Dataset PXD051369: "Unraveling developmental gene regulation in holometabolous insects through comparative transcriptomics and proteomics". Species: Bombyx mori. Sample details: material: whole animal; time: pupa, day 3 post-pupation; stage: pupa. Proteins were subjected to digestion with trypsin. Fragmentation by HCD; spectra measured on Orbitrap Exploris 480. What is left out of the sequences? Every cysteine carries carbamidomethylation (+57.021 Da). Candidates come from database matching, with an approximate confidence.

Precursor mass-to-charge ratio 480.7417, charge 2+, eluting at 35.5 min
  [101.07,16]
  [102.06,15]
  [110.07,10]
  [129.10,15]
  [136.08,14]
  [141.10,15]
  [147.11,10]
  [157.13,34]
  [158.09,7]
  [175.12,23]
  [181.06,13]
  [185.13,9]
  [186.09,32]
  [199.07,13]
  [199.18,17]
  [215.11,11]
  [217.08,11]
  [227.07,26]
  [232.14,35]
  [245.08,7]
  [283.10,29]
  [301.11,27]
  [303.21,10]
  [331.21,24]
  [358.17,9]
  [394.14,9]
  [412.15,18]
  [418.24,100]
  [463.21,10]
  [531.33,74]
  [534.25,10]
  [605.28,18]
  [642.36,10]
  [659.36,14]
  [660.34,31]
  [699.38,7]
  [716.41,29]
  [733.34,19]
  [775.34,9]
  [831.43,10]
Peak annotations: {"175.12": "y1 +R", "232.14": "y2 +G", "331.21": "y3 +V", "418.24": "y4 +S", "531.33": "y5 +L", "831.43": "y8 +DGQ", "245.08": "b2 +ED", "158.09": "y1-NH3", "215.11": "y2-NH3", "642.36": "y6-NH3", "699.38": "y7-NH3", "227.07": "b2-H2O", "412.15": "b4-H2O", "102.06": "a1", "217.08": "a2", "186.09": "GQ internal", "301.11": "DGQ internal", "101.07": "imm Q"}
Likeliest peptide: EDGQLSVGR
How sure: almost certain
Elemental formula: C38H65N13O16
Monoisotopic mass: 959.4672 Da
Mass error: +1.7 ppm
Backbone bonds with an ion: 7 of 8
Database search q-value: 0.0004
Protein: Hemocytin (P98092)
Species: Bombyx mori